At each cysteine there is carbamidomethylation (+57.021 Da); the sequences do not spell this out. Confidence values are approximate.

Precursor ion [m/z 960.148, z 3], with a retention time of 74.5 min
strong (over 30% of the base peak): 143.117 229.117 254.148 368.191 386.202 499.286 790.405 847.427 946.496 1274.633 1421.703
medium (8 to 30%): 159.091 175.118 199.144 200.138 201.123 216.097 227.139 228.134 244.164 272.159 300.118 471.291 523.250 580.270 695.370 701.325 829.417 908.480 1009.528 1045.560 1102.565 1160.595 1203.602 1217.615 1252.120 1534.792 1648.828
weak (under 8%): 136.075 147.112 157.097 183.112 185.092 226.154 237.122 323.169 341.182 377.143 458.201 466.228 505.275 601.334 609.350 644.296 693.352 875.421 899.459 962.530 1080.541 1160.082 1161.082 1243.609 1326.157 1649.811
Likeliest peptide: VEFPSDWTTPLSEGDRVPEVTFLTR - 90%
Backbone bonds with an ion: 11 of 24
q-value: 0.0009
Protein match: Peroxiredoxin (PHATRDRAFT_22388, B7G6X0)
Position in protein: 34-58
Organism: Phaeodactylum tricornutum
Measured neutral mass: 2877.422 Da
Ion assignments: y1 = 175.12, y8 = 962.53, y10^2 = 609.35, y12^2 = 695.37, y16^2 = 908.48, y18^2 = 1009.53, y19^2 = 1102.57, y20^2 = 1160.08, y21^2 = 1203.60, y22^2 = 1252.12, b2 = 229.12, y22-NH3^2 = 1243.61, a2 = 201.12, Imm-W = 159.09

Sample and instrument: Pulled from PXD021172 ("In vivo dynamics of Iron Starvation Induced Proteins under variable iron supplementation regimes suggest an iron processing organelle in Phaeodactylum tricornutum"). Organism(s): Phaeodactylum tricornutum. The sample: material: cells. Proteins were proteolysed with trypsin. Note that the instrument was Q Exactive Plus.